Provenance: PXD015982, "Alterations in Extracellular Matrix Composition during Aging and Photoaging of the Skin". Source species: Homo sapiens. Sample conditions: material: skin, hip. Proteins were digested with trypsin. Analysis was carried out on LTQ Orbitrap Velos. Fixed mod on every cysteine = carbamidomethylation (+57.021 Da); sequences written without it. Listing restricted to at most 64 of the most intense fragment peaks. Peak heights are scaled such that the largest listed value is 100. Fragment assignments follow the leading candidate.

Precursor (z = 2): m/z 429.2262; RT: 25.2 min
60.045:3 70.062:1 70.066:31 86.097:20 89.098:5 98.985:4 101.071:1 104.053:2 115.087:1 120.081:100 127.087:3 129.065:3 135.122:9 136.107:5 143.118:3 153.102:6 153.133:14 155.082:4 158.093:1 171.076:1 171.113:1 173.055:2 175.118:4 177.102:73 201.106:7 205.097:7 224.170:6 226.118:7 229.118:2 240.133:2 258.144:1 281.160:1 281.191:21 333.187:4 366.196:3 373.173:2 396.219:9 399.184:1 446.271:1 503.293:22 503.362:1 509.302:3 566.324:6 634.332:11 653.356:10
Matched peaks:
175.118 y_1
333.187 y_3
446.271 y_4
503.293 y_5
226.118 b_2
158.093 y_1-NH3
101.071 a_1
70.066 immonium P
86.097 immonium L/I
Suggested sequence: QPEGLGTR
Match confidence: 98%
Could also be: none in contention
Mods: none
Theoretical neutral mass: 856.4403 Da
Precursor error: -2.8 ppm
Explained intensity: 21%
Bond coverage: 5 of 7
Species: Homo sapiens
Residues whose order the peaks leave open: Q1-P2, G6-T7